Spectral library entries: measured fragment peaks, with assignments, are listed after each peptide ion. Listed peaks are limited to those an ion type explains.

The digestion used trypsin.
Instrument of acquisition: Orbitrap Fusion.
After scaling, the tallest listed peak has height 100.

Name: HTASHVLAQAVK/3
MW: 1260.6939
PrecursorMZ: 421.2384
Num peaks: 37
129.102 50 y1-H2O
130.086 38 y1-NH3
147.113 48 y1
200.103 17 internal AQ
239.114 18 b2
246.181 15 y2
258.619 23 b5-H2O^2
267.624 96 b5^2
271.140 19 internal AQA
313.187 16 internal LAQ
317.159 48 b6^2
317.219 15 y3
364.695 11 b7-H2O^2
373.701 33 b7^2
379.173 20 b4-H2O
384.224 23 internal LAQA
397.183 23 b4
400.215 15 b8-H2O^2
409.220 44 b8^2
415.235 19 parent-H2O^3
428.250 26 y4-NH3
433.266 9 y8^2
445.276 13 y4
464.243 24 b9-H2O^2
473.249 68 b9^2
499.762 14 b10-H2O^2
506.250 21 a5
508.767 31 b10^2
516.231 52 b5-H2O
516.315 56 y5
534.242 69 b5
562.824 12 y11^2
615.299 8 b6-H2O
629.397 100 y6
633.309 12 b6
728.466 33 y7
817.427 10 b8
Probability: 0.99

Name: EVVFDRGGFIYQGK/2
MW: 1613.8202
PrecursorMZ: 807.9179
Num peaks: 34
136.075 29 Imm-Y
147.112 17 y1
186.123 14 y2-H2O
187.108 6 y2-NH3
201.123 24 a2
204.133 61 y2
211.107 8 b2-H2O
229.117 26 b2
292.128 7 internal YQ
314.182 13 y3-H2O
315.165 26 y3-NH3
328.186 9 b3
332.192 33 y3
349.151 6 internal YQG
495.255 50 y4
513.278 16 y9^2
644.328 10 y11^2
693.868 23 y12^2
746.372 7 b6
786.380 10 b7-NH3
798.912 45 parent-H2O^2
799.410 100 parent-NH3^2
812.418 7 y7
860.430 8 b8
1007.497 22 b9
1025.541 13 y9
1092.581 14 a10
1102.556 13 b10-H2O
1120.575 51 b10
1283.640 49 b11
1287.655 16 y11
1383.705 8 a12
1411.699 35 b12
1468.718 11 b13
Probability: 0.99

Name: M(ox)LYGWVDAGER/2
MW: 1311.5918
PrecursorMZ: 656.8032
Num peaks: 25
136.075 22 Imm-Y
159.091 8 Imm-W
175.119 10 y1
197.128 6 b2-CH4SO
233.132 99 a2
261.126 51 b2
343.164 6 internal VDAG
360.192 9 b3-CH4SO
361.185 6 y3
406.180 4 b3-H2O
407.172 4 internal YGW
417.213 5 b4-CH4SO
424.190 39 b3
432.220 41 y4
481.210 4 b4
547.248 29 y5
603.292 4 b5-CH4SO
624.804 12 parent-CH4SO^2
639.299 5 a5
646.316 45 y6
667.293 3 b5
832.394 25 y7
889.416 100 y8
1052.478 98 y9
1165.562 5 y10
Probability: 0.99